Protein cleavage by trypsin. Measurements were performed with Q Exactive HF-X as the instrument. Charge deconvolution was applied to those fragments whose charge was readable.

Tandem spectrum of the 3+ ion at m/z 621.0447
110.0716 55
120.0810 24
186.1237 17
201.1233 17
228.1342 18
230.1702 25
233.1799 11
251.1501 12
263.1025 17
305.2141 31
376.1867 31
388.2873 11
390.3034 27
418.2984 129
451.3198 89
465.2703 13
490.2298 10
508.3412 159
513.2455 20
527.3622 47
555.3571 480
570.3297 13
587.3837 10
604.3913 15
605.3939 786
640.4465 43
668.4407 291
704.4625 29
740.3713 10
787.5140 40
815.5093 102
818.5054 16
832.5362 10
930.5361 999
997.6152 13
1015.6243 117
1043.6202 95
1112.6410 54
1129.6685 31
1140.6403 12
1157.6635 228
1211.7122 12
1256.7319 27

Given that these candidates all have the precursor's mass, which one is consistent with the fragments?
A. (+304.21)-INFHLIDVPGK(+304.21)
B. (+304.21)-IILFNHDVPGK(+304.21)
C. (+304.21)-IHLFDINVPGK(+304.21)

Option C. Ion matches (b and y): 7 for A, 7 for B and 13 for C.

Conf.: 99%
Assigned peaks: 110.0716 immonium H | 120.0810 immonium F | 228.1342 internal-IN | 251.1501 internal-HL | 263.1025 internal-FD | 305.2141 cleaved tag | 376.1867 internal-LFD | 390.3034 a1 | 418.2984 b1 | 451.3198 y1 | 490.2298 internal-FDIN | 508.3412 y2 | 513.2455 internal-HLFD | 527.3622 a2 | 555.3571 b2 | 570.3297 b7-H2O++ | 587.3837 y3-H2O | 605.3939 y3 | 640.4465 a3 | 668.4407 b3 | 704.4625 y4 | 787.5140 a4 | 815.5093 b4 | 818.5054 y5 | 930.5361 b5 | 1015.6243 a6 | 1043.6202 b6 | 1129.6685 a7 | 1140.6403 b7-NH3 | 1157.6635 b7 | 1256.7319 b8